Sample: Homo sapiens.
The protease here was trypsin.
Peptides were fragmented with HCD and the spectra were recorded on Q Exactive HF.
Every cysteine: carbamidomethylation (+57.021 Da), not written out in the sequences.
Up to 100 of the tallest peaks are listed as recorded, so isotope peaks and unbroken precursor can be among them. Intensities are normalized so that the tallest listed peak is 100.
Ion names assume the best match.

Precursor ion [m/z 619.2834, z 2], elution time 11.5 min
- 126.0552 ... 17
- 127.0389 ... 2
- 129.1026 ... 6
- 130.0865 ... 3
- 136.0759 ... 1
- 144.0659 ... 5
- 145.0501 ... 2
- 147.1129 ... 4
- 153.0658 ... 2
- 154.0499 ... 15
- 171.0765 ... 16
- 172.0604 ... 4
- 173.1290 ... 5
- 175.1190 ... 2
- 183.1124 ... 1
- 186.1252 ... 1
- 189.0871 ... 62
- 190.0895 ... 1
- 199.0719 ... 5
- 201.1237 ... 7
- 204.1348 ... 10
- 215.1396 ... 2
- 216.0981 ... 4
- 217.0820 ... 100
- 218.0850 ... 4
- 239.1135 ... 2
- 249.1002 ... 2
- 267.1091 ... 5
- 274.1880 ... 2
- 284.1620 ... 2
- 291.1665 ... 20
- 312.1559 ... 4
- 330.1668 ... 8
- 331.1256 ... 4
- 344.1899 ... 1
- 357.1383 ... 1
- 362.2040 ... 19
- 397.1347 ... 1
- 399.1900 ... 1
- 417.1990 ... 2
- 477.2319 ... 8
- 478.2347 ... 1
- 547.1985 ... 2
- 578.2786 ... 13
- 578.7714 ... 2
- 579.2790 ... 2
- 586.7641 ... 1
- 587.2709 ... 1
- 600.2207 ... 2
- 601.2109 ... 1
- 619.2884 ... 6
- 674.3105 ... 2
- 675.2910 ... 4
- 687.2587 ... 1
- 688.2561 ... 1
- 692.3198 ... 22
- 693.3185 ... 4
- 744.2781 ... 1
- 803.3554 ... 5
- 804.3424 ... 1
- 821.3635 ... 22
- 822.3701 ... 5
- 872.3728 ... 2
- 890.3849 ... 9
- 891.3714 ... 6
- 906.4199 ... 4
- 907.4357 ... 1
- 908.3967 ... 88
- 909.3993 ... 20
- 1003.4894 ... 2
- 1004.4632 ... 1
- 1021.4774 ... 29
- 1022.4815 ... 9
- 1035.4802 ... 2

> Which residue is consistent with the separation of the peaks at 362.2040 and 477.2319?
Delta = 115.0279; match: aspartate (D) (residue mass 115.0269).

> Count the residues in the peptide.
12 residues in total.

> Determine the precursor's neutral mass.
1236.552 Da [(m/z − 1.00728) × 2].

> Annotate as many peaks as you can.
147.1129 y1
204.1348 y2
291.1665 y3
362.2040 y4
477.2319 y5
578.2786 y6
692.3198 y7
821.3635 y8
908.3967 y9
1021.4774 y10
217.0820 b2
330.1668 b3
417.1990 b4
129.1026 y1-18
130.0865 y1-17
186.1252 y2-18
344.1899 y4-18
674.3105 y7-18
675.2910 y7-17
803.3554 y8-18
804.3424 y8-17
890.3849 y9-18
891.3714 y9-17
1004.4632 y10-17
199.0719 b2-18
312.1559 b3-18
399.1900 b4-18
189.0871 a2
173.1290 internal IS-28
183.1124 internal IS-18
201.1237 internal IS
216.0981 internal NT
331.1256 internal SEN
190.0895 a2 13C
218.0850 b2 13C
478.2347 y5 13C
579.2790 y6 13C
693.3185 y7 13C
822.3701 y8 13C
909.3993 y9 13C
1022.4815 y10 13C

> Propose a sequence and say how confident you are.
1) SEISENTDASGK [firm]

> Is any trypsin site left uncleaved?
Zero.

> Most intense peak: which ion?
At m/z 217.0820: b2, corresponding to the first 2 residues (SE), charge 1+.

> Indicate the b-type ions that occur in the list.
b2, b3 and b4.

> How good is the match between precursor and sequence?
Calculated m/z 619.2808 implies an error of +4.2 ppm.